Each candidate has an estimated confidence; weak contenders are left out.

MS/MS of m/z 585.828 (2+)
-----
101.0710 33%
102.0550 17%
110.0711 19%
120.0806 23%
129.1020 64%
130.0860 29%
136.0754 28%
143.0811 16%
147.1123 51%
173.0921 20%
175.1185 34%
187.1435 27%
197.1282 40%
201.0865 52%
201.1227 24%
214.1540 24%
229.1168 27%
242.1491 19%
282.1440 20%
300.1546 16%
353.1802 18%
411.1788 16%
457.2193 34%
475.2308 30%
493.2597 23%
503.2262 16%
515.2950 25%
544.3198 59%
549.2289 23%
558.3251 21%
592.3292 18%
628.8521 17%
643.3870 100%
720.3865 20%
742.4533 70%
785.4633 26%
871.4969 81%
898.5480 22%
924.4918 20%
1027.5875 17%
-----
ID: EAVEVVANAIR
Conf.: 99%
Other candidates: none
Modifications: none
Formula: C50H87N15O17
Theoretical neutral mass: 1169.6404 Da
Source protein: Chaperone protein ClpB (clpB, Q9KU18)
Protein positions: 575-585
Assigned peaks: 643.3870 is y6 | 871.4969 is y8 | 742.4533 is y7 | 544.3198 is y5 | 201.0865 is b2 | 175.1185 is y1 | 282.1440 is b3-H2O | 173.0921 is a2 | 102.0550 is a1 | 300.1546 is b3

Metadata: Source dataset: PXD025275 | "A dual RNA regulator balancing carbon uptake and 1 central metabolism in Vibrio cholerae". Sample species: Vibrio cholerae O1 biovar El Tor str. N16961. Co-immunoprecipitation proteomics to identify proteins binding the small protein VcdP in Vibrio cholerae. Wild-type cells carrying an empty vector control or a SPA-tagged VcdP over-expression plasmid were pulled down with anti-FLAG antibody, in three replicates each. Sample details: material: cell lysate immunoprecipitate; genotype: wild type with empty vector control; treatment: anti-FLAG pull-down; medium: LB; time: mid-log phase. Enzymatic digestion was performed using trypsin. Instrument: Q Exactive Plus, HCD.